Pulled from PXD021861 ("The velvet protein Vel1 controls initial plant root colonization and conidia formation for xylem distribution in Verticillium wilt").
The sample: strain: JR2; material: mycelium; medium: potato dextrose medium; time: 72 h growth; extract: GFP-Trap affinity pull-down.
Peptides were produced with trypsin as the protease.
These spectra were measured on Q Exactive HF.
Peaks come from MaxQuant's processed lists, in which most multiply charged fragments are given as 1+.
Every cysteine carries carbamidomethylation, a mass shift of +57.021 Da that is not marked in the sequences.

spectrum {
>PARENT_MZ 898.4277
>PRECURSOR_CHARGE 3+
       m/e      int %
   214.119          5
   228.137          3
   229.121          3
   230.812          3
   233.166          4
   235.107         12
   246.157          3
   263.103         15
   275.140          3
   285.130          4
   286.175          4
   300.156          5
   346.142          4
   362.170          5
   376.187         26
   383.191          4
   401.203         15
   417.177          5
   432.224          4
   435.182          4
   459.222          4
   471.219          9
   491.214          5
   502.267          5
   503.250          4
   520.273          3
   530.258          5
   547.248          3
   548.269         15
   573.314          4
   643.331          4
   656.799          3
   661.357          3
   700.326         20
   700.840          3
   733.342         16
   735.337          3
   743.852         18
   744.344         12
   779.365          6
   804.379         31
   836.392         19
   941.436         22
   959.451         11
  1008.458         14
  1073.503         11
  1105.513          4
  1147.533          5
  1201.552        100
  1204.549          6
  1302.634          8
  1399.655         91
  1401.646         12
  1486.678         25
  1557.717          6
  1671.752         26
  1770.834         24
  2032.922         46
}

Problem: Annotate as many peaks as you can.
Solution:
214.119 VN internal
235.107 DF-CO internal
246.157 y2
263.103 DF internal
286.175 b3
300.156 ALD internal
362.170 DFV internal
376.187 LDF internal
383.191 b4-H2O
401.203 b4
432.224 FVNA internal
459.222 PTPY internal
471.219 y9^2+
491.214 DFID internal
502.267 y5
520.273 a5
530.258 b5-H2O
548.269 b5
573.314 y6
661.357 b6
700.326 y13^2+
733.342 y7
735.337 y14-NH3^2+
743.852 y14^2+
779.365 y15^2+
804.379 y8
836.392 y16^2+
941.436 y9
959.451 y18^2+
1008.458 y19-NH3^2+
1073.503 y20^2+
1201.552 y11
1204.549 y22^2+
1399.655 y13
1486.678 y14
1557.717 y15
1671.752 y16
1770.834 y17
2032.922 y19

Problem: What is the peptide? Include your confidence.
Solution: TALDFIDFVNASPTPYHACANAAAR - almost certain

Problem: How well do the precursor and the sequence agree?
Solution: Theoretical m/z 898.4307; mass error -3.4 ppm.

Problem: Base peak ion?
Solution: m/z 1201.552 = y11; the last 11 residues (PYHACANAAAR), charge 1+.

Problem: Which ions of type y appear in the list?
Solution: y2, y5, y6, y7, y8, y9, y11, y13, y14, y15, y16, y17, y18, y19, y20 and y22.

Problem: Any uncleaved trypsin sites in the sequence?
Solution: Zero.